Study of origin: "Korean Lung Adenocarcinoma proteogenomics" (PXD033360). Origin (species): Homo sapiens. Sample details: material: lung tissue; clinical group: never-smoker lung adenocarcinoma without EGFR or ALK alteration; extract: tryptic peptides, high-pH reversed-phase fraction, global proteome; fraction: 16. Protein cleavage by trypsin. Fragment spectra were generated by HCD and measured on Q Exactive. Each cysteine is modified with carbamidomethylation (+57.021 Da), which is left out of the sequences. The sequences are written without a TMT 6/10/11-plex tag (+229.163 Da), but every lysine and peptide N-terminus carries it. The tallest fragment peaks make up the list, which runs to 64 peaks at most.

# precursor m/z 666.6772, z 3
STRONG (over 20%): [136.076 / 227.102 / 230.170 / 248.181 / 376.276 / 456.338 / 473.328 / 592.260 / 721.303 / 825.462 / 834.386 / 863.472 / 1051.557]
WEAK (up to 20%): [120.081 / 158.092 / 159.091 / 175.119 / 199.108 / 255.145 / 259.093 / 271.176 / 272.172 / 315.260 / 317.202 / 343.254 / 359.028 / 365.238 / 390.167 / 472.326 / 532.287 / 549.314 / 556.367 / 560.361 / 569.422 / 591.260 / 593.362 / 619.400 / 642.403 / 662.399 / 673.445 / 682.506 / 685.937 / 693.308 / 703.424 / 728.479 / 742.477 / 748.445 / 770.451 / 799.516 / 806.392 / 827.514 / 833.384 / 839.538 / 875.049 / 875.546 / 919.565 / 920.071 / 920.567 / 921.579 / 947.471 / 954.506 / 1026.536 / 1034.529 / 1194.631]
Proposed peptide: SCDELIPEYLNFIR
Estimated confidence: 99%
Modified residues: only the fixed ones
Monoisotopic mass: 1997.0131 Da
Precursor mass error: -1.7 ppm
Backbone bonds with an ion: 10 of 13
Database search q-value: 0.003
Organism: Homo sapiens
Assignments: y1 at 175.119 | y4 at 549.314 | y5 at 662.399 | y6 at 825.462 | y7 at 954.506 | y8 at 1051.557 | b1 at 317.202 | b3 at 592.260 | b4 at 721.303 | b5 at 834.386 | b6 at 947.471 | y1-NH3 at 158.092 | y2-NH3 at 271.176 | y4-NH3 at 532.287 | y8-NH3 at 1034.529 | a4 at 693.308 | a5 at 806.392 | internal-PE-CO at 199.108 | internal-PE at 227.102 | internal-PEY at 390.167 | imm F at 120.081 | imm Y at 136.076 | intact tag at 230.170